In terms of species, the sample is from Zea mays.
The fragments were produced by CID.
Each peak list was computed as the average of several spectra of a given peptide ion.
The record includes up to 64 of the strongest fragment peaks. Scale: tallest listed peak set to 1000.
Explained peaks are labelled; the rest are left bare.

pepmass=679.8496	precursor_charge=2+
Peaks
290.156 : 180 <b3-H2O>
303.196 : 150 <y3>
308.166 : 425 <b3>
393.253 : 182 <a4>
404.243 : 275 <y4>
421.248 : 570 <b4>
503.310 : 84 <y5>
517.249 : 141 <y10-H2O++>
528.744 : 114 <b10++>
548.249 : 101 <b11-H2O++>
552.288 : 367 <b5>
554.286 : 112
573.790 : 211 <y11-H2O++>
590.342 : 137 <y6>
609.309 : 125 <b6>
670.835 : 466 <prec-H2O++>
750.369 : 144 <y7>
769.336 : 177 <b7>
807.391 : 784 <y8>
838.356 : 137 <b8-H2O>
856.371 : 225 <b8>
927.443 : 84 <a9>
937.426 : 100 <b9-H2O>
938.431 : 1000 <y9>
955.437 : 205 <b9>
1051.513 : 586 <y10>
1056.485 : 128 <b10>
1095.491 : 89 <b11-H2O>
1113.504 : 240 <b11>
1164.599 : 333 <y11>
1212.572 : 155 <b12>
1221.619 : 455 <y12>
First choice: HGLIMGC[Carbamidomethyl]SVTGVK
Match confidence: 0.99
Other possibilities: nothing close
Modifications: carbamidomethylation on C7; Monoisotopic mass: 1357.6846 Da; Matched intensity: 99%; Bonds covered: 12 of 12